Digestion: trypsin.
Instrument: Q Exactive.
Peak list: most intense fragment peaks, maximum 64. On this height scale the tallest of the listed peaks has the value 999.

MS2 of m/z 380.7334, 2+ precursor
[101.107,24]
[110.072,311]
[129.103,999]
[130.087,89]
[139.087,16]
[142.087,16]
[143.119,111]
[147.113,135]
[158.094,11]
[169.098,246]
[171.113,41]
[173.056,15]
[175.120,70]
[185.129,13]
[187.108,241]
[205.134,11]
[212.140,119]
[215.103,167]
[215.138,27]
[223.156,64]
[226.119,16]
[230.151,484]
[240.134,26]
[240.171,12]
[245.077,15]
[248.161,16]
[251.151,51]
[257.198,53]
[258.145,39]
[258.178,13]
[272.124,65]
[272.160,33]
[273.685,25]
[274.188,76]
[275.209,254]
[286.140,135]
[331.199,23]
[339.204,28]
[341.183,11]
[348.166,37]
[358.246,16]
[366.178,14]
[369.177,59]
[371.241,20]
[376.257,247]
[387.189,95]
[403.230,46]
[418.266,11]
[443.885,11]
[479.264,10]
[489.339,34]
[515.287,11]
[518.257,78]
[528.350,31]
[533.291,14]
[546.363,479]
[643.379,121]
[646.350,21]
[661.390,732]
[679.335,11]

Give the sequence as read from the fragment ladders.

The precursor at m/z 380.7334 with charge 2+ has a neutral mass of 759.452 Da.

y-ion series, C-terminus onward, starting at 19.018 (water plus a proton):
y1 147.113: +128.095 = K
y2 275.209: +128.096 = K
y3 376.257: +101.048 = T
y4 489.339: +113.082 = L/I
y5 546.363: +57.024 = G
y6 661.390: +115.027 = D
From the last y ion up to MH+: 99.07 = V

Beginning at a proton (1.007), read the b ions from the N-terminus:
b2 215.103: +214.096 = possibly D + V (order not shown)
b3 272.124: +57.021 = G

Matched to VDGLTKK, 759.449 Da calc. Telling L from I takes more than these masses.

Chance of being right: 99%
Ions assigned: 129.103 (y1-H2O+); 661.390 (y6+); 230.151 (internal-TK); 546.363 (y5+); 275.209 (y2+); 376.257 (y3+); 187.108 (a2+); 215.103 (b2+); 147.113 (y1+); 286.140 (internal-DGL); 643.379 (y6-H2O+); 212.140 (internal-TK-H2O); 143.119 (internal-GL-CO); 387.189 (internal-DGLT); 130.087 (y1-NH3+); 272.124 (b3+); 257.198 (y2-H2O+); 171.113 (internal-GL); 489.339 (y4+); 272.160 (internal-GLT); 528.350 (y5-H2O+); 215.138 (internal-LT); 273.685 (y5++); 101.107 (imm K); 331.199 (y6++); 358.246 (y3-H2O+); 173.056 (internal-DG)
Probably co-isolated: HLDKKDEVR [z=3] - 175.120 (y1+); 251.151 (b2+); 274.188 (y2+); 366.178 (b3+); 403.230 (y3+); 518.257 (y4+); 646.350 (y5+)